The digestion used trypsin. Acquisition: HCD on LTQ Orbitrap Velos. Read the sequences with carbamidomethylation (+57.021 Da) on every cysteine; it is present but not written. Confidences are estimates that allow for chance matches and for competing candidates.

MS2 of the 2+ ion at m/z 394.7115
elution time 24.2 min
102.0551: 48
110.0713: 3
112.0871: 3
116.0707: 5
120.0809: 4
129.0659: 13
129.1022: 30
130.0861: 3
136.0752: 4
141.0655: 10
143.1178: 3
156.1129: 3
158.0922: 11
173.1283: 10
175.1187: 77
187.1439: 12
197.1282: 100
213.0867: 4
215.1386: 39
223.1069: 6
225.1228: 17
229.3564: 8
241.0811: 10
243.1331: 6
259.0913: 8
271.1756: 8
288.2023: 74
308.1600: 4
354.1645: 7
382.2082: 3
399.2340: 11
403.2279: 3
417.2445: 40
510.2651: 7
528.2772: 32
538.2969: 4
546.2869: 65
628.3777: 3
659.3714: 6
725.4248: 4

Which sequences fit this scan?
ELEAAQK, fairly high

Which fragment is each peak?
102.0551 -> a1 | 129.1022 -> y1-H2O | 130.0861 -> y1-NH3 | 215.1386 -> a2 | 225.1228 -> b2-H2O | 243.1331 -> b2 | 354.1645 -> b3-H2O | 399.2340 -> y4-H2O | 417.2445 -> y4 | 528.2772 -> y5-H2O | 546.2869 -> y5 | 659.3714 -> y6